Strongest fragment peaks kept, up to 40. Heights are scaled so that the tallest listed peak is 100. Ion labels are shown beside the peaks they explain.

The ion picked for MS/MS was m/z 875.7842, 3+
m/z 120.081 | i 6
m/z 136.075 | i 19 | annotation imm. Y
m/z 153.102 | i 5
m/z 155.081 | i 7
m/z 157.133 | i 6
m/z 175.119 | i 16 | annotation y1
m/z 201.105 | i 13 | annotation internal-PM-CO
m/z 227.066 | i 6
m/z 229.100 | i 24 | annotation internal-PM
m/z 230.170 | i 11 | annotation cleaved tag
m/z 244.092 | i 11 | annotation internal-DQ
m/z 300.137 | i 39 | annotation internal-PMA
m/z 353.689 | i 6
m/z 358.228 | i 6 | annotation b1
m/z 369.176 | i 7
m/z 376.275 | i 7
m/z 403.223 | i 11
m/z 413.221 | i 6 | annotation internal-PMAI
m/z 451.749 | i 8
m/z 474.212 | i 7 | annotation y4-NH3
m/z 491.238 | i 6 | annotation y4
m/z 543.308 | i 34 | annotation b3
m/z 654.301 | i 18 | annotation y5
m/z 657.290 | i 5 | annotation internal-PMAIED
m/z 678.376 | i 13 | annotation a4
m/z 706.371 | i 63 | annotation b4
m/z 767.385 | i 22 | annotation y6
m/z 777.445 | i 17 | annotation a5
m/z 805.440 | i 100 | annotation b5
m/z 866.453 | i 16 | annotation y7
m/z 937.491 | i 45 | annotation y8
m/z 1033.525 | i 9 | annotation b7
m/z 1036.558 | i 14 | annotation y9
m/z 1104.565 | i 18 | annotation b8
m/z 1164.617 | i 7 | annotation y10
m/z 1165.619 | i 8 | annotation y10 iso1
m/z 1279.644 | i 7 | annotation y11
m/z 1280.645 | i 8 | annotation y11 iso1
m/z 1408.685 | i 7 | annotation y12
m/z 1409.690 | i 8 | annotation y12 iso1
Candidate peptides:
* (+229.16)-QGQYVPMAIEDQVAVIYC(+57.02)GVR (99%)
Molecular formula: C113[13C]4H186N29[15N]O34S2
Calculated monoisotopic mass: 2624.3294 Da
Precursor mass error: +0.5 ppm
Bonds covered: 16 of 20
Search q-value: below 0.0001
Residues the ladder does not order: G2-Q3, P6-M7, C18-V20

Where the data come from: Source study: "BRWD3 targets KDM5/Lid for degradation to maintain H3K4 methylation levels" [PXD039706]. The biological source of the sample is Drosophila melanogaster. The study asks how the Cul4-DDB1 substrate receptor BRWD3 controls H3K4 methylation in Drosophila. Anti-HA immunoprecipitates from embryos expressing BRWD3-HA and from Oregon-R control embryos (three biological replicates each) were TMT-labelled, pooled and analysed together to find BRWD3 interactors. Recorded for this sample: material: embryos; time: 18-24 h after egg laying; extract: anti-HA immunoprecipitation; mixed conditions: BRWD3-HA IP and Oregon-R control IP, 3 replicates each. The digesting enzyme was trypsin. Instrument: Orbitrap Fusion, HCD.